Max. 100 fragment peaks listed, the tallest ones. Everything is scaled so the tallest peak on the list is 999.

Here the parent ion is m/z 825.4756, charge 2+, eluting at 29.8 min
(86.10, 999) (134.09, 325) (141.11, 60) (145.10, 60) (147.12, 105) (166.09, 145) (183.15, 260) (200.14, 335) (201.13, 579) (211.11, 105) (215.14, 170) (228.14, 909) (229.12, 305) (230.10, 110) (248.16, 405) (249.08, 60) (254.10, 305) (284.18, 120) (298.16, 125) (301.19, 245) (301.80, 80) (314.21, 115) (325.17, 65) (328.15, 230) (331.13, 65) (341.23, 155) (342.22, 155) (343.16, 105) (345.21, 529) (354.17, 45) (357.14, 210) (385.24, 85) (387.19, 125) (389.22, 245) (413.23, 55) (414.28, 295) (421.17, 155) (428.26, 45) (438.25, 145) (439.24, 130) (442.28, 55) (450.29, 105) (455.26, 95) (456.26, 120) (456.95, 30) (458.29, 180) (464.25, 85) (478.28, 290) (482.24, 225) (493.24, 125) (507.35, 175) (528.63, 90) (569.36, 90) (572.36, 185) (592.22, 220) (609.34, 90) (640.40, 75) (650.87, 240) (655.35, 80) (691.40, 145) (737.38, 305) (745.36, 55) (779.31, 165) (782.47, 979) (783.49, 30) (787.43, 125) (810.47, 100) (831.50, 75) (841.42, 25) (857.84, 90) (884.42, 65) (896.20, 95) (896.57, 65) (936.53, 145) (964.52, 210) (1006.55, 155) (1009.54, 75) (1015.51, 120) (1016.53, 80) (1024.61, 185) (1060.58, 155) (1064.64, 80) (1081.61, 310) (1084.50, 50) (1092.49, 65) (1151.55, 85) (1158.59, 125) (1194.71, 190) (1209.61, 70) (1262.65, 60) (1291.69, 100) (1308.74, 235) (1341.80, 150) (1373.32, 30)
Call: DIINIGEIPLNLPTK (99%)
Elemental formula: C75H128N18O23 | Monoisotopic mass: 1648.9400 Da | Mass error: -2.0 ppm | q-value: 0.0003 | Protein match: Cilia- and flagella-associated protein 47 isoform X1 (LOC551908, A0A7M7MUL1) | Protein positions: 484-498 | Protein's organism: Apis mellifera | Precursor neutral mass: 1648.937 Da
Annotated peaks:
- 86.10: imm. L/I
- 782.47: y7
- 345.21: y3
- 248.16: y2
- 1081.61: y10
- 229.12: b2
- 737.38: b7-H2O
- 1308.74: y12
- 1194.71: y11
- 572.36: y5
- 1024.61: y9
- 458.29: y4
- 1060.58: b10-H2O
- 456.26: b4
- 314.21: a3
- 147.12: y1
- 211.11: b2-H2O
- 1291.69: y12-NH3
- 609.34: b6-NH3
- 413.23: internal-IGEI

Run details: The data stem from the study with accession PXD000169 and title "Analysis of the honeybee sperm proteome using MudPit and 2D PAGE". The sample was prepared from Apis mellifera. Experimental condition: material: sperm; time: adult male, 2-3 weeks after emergence; method: MudPIT, strong cation exchange then C18, Agilent QTOF. Protease: trypsin.